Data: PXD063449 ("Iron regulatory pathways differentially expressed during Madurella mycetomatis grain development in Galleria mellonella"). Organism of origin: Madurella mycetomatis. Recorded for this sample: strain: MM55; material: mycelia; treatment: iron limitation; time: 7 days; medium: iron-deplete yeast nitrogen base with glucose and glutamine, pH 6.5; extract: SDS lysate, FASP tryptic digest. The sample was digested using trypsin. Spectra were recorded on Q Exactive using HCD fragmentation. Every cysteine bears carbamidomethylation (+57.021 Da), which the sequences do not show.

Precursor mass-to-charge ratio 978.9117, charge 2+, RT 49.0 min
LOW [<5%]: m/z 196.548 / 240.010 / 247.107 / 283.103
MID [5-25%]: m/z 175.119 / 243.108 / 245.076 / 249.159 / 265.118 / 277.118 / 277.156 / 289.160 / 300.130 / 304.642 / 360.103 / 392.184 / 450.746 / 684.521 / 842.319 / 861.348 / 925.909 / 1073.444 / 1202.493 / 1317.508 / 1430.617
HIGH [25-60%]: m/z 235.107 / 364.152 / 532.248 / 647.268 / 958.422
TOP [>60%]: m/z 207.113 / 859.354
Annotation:
175.119  y1 +R
289.160  y2 +N
532.248  y4 +NE
647.268  y5 +D
859.354  y7 +PD
958.422  y8 +V
1073.444  y9 +D
1202.493  y10 +E
1317.508  y11 +D
1430.617  y12 +L
235.107  b2 +SF
364.152  b3 +E
842.319  y7-NH3
207.113  a2
245.076  int. DE
249.159  int. YL-CO
277.118  int. FE
277.156  int. YL
360.103  int. DED
392.184  int. YLD
Interpretation: SFEYLDEDVPDDNENR
Posterior probability: 0.99
Other possibilities: -
Formula: C82H117N21O35; Monoisotopic mass: 1955.8021 Da; Precursor mass error: +3.4 ppm; Intensity explained: 85%; Cleavages seen: 12 of 15; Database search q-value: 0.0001; Source protein: Zuotin (MMYC01_206854, A0A175VZQ4); Location: 238-253; Organism: Madurella mycetomatis; Observed mass: 1955.809 Da